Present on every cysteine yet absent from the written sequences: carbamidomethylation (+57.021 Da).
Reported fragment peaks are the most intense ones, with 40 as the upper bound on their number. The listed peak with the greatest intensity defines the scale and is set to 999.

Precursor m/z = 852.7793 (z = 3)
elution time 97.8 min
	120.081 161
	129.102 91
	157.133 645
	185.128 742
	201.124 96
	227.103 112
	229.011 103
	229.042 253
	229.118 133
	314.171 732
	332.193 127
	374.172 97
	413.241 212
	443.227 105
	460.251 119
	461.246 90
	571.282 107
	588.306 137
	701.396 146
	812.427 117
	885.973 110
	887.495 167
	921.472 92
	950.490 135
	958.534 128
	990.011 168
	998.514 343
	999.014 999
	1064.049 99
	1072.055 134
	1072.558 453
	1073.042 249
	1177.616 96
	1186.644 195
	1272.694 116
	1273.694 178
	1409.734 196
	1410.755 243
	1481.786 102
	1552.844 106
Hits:
* ALEVFPEFAAAHSN[+0.9840]LASVLQQQGK | probable
Modified residues: deamidation on N14 | Monoisotopic mass: 2555.3020 Da | Bonds covered: 17 of 23 | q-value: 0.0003 | Protein: UDP-N-acetylglucosamine--peptide N-acetylglucosaminyltransferase 110 kDa subunit (OGT, O15294) | Location: 353-376 | Taxon: Homo sapiens | Measured neutral mass: 2555.316 Da
Peaks accounted for:
	120.081 161 (imm F)
	129.102 91 (y1-H2O+)
	157.133 645 (a2+)
	185.128 742 (b2+)
	201.124 96 (internal EV-CO)
	227.103 112 (internal PE)
	229.011 103 (?)
	229.042 253 (?)
	229.118 133 (internal EV)
	314.171 732 (b3+)
	332.193 127 (y3+)
	374.172 97 (internal FPE)
	413.241 212 (b4+)
	443.227 105 (y4-NH3+)
	460.251 119 (y4+)
	461.246 90 (?)
	571.282 107 (y5-NH3+)
	588.306 137 (y5+)
	701.396 146 (y6+)
	812.427 117 (y16++)
	885.973 110 (y17++)
	887.495 167 (y8+)
	921.472 92 (?)
	950.490 135 (y18++)
	958.534 128 (y9+)
	990.011 168 (y19-H2O++)
	998.514 343 (?)
	999.014 999 (y19++)
	1064.049 99 (y20-NH3++)
	1072.055 134 (?)
	1072.558 453 (y20++)
	1073.042 249 (?)
	1177.616 96 (?)
	1186.644 195 (y11+)
	1272.694 116 (?)
	1273.694 178 (y12+)
	1409.734 196 (?)
	1410.755 243 (y13+)
	1481.786 102 (y14+)
	1552.844 106 (?)

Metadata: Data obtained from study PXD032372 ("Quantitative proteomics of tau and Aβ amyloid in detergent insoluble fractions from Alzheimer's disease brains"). This sample is of Homo sapiens origin. Recorded for this sample: material: frontal cortex; clinical group: Alzheimer's disease. Cleaved with trypsin. Spectra from Orbitrap Eclipse, fragmentation method HCD.